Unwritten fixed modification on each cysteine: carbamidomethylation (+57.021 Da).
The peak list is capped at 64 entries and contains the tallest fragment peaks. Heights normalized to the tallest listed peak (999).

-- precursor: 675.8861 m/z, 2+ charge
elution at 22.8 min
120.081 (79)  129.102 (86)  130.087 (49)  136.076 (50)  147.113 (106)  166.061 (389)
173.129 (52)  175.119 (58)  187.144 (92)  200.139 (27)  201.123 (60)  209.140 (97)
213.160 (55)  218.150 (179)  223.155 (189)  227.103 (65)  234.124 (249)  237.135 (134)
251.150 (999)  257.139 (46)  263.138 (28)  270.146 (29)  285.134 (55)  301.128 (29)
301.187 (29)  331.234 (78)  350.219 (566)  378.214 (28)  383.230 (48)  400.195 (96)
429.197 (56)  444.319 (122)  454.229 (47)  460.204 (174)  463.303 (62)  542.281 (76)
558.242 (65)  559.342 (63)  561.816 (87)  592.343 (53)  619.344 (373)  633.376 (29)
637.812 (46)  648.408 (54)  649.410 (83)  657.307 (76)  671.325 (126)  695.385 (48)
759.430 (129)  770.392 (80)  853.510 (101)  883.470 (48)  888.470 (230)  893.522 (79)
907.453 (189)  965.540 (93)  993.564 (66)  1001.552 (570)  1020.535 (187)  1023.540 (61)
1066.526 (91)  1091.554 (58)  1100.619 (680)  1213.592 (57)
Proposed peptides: {"IHVLEAQ[Deamidated]DLIAK": "99%"}
Modifications: deamidation on Q7
Intensity explained: 64%
Backbone bonds with an ion: 10 of 11
Protein match: Extended synaptotagmin-1 (ESYT1, Q9BSJ8)
Position in protein: 651-662
Neutral mass: 1349.758 Da
What each peak is:
ion	m/z
b2	251.150
y10	1100.619
y9	1001.552
b3	350.219
y11++	619.344
y8	888.470
b8	907.453
a2	223.155
b9	1020.535
y2	218.150
int. HV	237.135
y7	759.430
y4	444.319
y1	147.113
int. HV-CO	209.140
y1-H2O	129.102
y3	331.234
y5	559.342
b4	463.303
y2-NH3	201.123
int. AQ[Deamidated]DL	429.197
int. VL	213.160
b5	592.343
y1-NH3	130.087
b8++	454.229
y2-H2O	200.139

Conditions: Source organism: Homo sapiens. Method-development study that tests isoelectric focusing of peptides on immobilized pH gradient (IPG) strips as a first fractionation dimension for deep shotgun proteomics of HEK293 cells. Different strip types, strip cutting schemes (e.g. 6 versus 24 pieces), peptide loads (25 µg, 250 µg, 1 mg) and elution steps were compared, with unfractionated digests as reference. The sample: run type: fraction series; strain: HEK293; material: cells; fraction: 12. Digestion enzyme: trypsin. The fragments were produced by HCD.